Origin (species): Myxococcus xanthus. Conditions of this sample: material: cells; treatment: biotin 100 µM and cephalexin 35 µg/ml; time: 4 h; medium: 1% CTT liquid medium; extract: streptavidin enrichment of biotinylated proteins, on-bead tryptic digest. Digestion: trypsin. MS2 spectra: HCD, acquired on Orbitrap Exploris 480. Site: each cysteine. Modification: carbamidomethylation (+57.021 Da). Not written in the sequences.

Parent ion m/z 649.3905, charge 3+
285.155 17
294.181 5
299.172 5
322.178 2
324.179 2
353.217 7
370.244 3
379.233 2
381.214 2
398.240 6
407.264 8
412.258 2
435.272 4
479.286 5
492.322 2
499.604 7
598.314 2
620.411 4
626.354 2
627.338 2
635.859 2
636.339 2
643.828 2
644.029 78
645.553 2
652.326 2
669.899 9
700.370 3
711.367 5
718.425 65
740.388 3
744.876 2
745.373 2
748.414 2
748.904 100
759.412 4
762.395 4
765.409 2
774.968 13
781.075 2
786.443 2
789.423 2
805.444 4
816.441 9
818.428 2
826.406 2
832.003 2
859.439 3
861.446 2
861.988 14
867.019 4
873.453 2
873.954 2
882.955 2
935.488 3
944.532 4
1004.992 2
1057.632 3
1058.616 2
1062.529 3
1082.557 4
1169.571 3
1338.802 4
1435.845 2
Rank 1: VNAIIPPLALKGPCITIR
Chance of being right: 0.99
PTMs: only the fixed ones | Formula: C89H156N24O22S | Theoretical neutral mass: 1945.1547 Da | Share of listed intensity explained: 32% | Backbone bonds with an ion: 7 of 17 | Measured neutral mass: 1945.150 Da
Peak labels: 285.155 -> b3, 299.172 -> int NAI, 370.244 -> a4, 379.233 -> int PPLA, 381.214 -> b4-17, 398.240 -> b4, 412.258 -> int NAII, 620.411 -> int PPLALK, 669.899 -> y12(2+), 718.425 -> y13(2+), 759.412 -> y6, 774.968 -> y14(2+), 816.441 -> y7, 944.532 -> y8, 1338.802 -> y12, 1435.845 -> y13